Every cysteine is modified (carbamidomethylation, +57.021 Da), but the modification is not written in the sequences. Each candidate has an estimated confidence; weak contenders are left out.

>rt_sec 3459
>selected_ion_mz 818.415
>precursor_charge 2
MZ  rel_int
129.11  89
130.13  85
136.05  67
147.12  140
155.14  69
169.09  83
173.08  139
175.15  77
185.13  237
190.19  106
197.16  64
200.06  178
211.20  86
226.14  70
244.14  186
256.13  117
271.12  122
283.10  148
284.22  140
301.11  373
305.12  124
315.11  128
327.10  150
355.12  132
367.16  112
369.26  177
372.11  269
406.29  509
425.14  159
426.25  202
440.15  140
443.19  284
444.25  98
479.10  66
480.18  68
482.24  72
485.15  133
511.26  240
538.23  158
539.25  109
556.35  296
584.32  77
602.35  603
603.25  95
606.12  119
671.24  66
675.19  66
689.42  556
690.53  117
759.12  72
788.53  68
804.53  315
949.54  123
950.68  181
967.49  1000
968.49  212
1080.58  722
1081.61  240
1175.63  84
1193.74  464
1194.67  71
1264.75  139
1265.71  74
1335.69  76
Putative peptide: GDQAALIYDSPVTGTK (very strong)
Mods: none
Explained intensity: 71%
Bond coverage: 12 of 15
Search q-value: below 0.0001
Measured neutral mass: 1634.815 Da
Identified fragments: y1 (147.12), y3 (305.12), y4 (406.29), y6 (602.35), y7 (689.42), y8 (804.53), y9 (967.49), y10 (1080.58), y11 (1193.74), y12 (1264.75), y13 (1335.69), b2 (173.08), b3 (301.11), b4 (372.11), b5 (443.19), b6 (556.35), y1-H2O (129.11), y6-H2O (584.32), y7-H2O (671.24), y9-H2O (949.54), y11-H2O (1175.63), b2-H2O (155.14), b3-H2O (283.10), b4-NH3 (355.12), b5-H2O (425.14), b5-NH3 (426.25), b6-H2O (538.23), immonium Y (136.05), b5 M+1 (444.25), y6 M+1 (603.25), y7 M+1 (690.53), y9 M+1 (968.49), y10 M+1 (1081.61), y11 M+1 (1194.67), y12 M+1 (1265.71)

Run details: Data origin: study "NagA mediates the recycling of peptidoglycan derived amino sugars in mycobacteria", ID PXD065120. Taxonomy: Mycolicibacterium smegmatis. Recorded for this sample: material: whole cells; medium: Middlebrook 7H9; time: mid-exponential phase (OD600 0.8); genotype: wild type. The enzyme used for digestion was trypsin. Measurements were performed with Orbitrap Fusion as the instrument. Fragments were measured at unit resolution, so match them within 0.5 m/z.